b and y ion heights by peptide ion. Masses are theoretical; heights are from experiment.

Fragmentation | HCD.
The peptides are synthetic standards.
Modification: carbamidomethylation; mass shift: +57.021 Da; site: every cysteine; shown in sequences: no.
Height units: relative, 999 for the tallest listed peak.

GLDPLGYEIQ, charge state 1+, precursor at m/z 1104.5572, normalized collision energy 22
260.160 30 y2
383.193 20 b4
389.203 10 y3
496.277 30 b5
552.266 80 y4
553.298 60 b6
609.288 110 y5
716.361 460 b7
722.372 10 y6
819.425 450 y7
845.404 629 b8
934.452 150 y8
958.488 999 b9

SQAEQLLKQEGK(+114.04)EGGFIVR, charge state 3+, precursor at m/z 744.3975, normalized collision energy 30
175.119 160 y1
216.098 959 b2
274.187 70 y2
287.135 340 b3
387.271 60 y3
416.178 130 b4
510.285 70 y8 2+
534.340 30 y4
538.796 90 y9 2+
544.236 60 b5
578.304 10 b10 2+
591.361 110 y5
603.317 20 y10 2+
648.383 569 y6
657.320 120 b6
667.347 40 y11 2+
727.884 60 b12 2+
731.394 500 y12 2+
770.404 80 b7
777.425 519 y7
787.936 460 y13 2+
792.405 50 b13 2+
844.478 330 y14 2+
898.499 10 b8
908.507 290 y15 2+
922.961 10 b16 2+
973.029 370 y16 2+
979.503 20 b17 2+
1008.547 999 y17 2+
1019.563 60 y8
1026.558 50 b9
1076.585 200 y9
1155.600 50 b10
1205.627 110 y10
1212.622 20 b11
1333.686 110 y11
1461.781 50 y12

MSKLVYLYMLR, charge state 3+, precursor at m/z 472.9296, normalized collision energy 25
175.119 40 y1
210.125 10 y3 2+
219.080 10 b2
288.203 120 y2
291.657 130 y4 2+
347.175 10 b3
348.199 80 y5 2+
361.699 40 b6 2+
418.241 30 b7 2+
419.243 430 y3
429.731 20 y6 2+
460.259 30 b4
559.327 110 b5
582.307 999 y4
599.854 30 y9 2+
643.370 160 y10 2+
695.391 260 y5
722.391 310 b6
835.475 120 b7
858.454 80 y6
957.523 30 y7
998.538 20 b8
1070.607 30 y8

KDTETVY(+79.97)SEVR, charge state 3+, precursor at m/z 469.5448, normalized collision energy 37
173.092 34 b3 2+
175.119 815 y1
244.129 207 b2
274.187 597 y2
345.177 184 b3
403.230 195 y3
474.219 126 b4
490.262 712 y4
575.267 138 b5
674.336 92 b6
733.292 999 y5
832.360 92 y6

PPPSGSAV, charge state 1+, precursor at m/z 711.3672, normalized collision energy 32
195.113 90 b2
379.198 20 b4
420.209 20 y5
436.219 30 b5
517.262 220 y6
523.251 20 b6
594.288 40 b7
614.314 999 y7

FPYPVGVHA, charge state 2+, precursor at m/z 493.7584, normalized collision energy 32
227.114 340 y2
245.128 260 b2
290.166 180 y6 2+
326.182 30 y3
371.698 60 y7 2+
383.204 130 y4
408.192 60 b3
420.224 160 y8 2+
449.235 20 b8 2+
482.272 80 y5
579.325 999 y6
661.334 10 b6
742.388 300 y7
760.403 40 b7
839.441 70 y8

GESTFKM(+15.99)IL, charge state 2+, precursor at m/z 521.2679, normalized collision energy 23
132.102 826 y1
187.071 999 b2
245.186 306 y2
274.103 213 b3
334.196 13 y5 2+
375.151 53 b4
384.720 40 y6 2+
392.221 93 y3
399.179 613 b7 2+
428.236 266 y7 2+
455.721 453 b8 2+
492.757 13 y8 2+
520.316 293 y4
522.219 80 b5
650.314 160 b6
667.385 453 y5
768.432 306 y6
797.350 906 b7
855.464 839 y7
910.434 959 b8